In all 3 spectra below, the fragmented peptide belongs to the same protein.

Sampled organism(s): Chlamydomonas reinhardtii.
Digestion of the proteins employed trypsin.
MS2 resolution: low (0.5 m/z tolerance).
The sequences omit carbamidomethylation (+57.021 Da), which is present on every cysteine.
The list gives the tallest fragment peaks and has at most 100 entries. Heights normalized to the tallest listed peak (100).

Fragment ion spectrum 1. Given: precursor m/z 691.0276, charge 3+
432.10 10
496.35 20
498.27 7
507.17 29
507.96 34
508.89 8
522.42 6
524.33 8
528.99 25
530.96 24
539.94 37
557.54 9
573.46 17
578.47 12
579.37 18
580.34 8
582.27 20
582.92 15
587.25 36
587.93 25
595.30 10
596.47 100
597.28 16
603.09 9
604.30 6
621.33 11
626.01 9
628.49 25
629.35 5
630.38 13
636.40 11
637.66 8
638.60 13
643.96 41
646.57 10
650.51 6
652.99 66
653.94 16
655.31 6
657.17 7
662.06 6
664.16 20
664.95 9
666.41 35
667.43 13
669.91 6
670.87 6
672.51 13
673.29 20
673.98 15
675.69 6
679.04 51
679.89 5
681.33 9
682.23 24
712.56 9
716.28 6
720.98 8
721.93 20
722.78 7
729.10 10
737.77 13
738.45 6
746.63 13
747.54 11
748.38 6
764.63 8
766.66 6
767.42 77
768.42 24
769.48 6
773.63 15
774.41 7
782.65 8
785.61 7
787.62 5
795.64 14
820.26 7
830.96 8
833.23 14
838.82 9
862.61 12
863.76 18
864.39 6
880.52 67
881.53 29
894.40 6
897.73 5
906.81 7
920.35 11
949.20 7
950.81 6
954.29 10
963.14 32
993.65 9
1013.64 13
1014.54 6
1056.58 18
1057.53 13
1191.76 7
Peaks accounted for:
m/z 596.47: b12^2
m/z 767.42: y7
m/z 880.52: y8
m/z 652.99: b13^2
m/z 643.96: b13-H2O^2
m/z 539.94: b11^2
m/z 587.25: b12-H2O^2
m/z 666.41: y6
m/z 963.14: b19^2
m/z 881.53: y8+i
m/z 768.42: y7+i
m/z 496.35: b10^2
m/z 579.37: y5
m/z 667.43: y6+i
m/z 993.65: y9
m/z 580.34: y5+i
m/z 782.65: b16^2
First choice: IGPQHQAGSDSLLTSATFIK (confident)

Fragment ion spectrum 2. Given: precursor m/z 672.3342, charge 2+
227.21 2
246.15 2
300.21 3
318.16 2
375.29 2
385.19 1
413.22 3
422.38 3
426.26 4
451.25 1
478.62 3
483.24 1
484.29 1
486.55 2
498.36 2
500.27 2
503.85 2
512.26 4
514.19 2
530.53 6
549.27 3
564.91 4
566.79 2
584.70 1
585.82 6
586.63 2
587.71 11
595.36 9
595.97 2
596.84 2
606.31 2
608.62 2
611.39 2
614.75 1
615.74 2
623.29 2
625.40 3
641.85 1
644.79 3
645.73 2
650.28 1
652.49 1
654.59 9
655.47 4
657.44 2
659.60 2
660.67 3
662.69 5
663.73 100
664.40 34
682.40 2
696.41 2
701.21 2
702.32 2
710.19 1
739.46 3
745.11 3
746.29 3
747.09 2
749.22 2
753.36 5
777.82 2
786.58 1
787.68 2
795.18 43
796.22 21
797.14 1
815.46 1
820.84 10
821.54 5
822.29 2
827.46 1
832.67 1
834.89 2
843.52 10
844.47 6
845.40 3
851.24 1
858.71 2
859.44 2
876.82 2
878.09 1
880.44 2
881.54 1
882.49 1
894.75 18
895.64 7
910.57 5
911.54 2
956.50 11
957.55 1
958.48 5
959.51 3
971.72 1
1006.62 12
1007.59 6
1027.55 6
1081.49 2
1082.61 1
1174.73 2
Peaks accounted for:
m/z 663.73: precursor-H2O^2
m/z 843.52: y7
m/z 844.47: y7+i
m/z 958.48: y8
m/z 512.26: y4
m/z 564.91: y10^2
m/z 959.51: y8+i
m/z 625.40: y5
m/z 422.38: y7^2
m/z 246.15: y2
m/z 696.41: y6
First choice: QSGIDFALHEAR (confident)

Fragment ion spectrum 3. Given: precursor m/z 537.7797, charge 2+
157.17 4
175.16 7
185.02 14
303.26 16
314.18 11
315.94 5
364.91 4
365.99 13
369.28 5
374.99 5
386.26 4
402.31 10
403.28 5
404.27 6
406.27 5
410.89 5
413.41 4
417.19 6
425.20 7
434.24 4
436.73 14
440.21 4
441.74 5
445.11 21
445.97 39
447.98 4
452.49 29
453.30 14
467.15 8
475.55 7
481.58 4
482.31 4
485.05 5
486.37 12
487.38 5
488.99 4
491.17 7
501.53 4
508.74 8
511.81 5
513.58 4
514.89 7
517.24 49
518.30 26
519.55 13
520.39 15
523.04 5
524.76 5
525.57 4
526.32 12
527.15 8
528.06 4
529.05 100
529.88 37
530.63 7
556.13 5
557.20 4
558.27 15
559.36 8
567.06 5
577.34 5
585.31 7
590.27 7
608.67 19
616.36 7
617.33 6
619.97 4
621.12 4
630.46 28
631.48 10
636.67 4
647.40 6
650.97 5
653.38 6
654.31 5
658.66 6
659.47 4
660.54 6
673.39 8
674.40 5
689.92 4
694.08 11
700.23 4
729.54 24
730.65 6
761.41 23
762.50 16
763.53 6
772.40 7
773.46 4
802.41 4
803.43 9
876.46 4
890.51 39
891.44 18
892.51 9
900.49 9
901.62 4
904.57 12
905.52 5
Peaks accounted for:
m/z 529.05: precursor-H2O^2
m/z 517.24: y4
m/z 890.51: y7
m/z 445.97: y7^2
m/z 630.46: y5
m/z 761.41: y6
m/z 445.11: b4
m/z 891.44: y7+i
m/z 303.26: y2
m/z 558.27: b5
m/z 185.02: b2
m/z 314.18: b3
m/z 631.48: y5+i
m/z 402.31: y3
m/z 900.49: b8
m/z 673.39: b6
m/z 175.16: y1
m/z 772.40: b7
m/z 901.62: b8+i
m/z 773.46: b7+i
First choice: LAEMLDVQR (confident)

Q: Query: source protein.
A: poly(A)-specific ribonuclease (CHLRE_03g157300v5, A0A2K3DW42).

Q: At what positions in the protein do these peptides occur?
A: QSGIDFALHEAR (104-115), LAEMLDVQR (198-206), IGPQHQAGSDSLLTSATFIK (207-226).

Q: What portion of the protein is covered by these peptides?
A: In residues: 41 of 263, or 16%.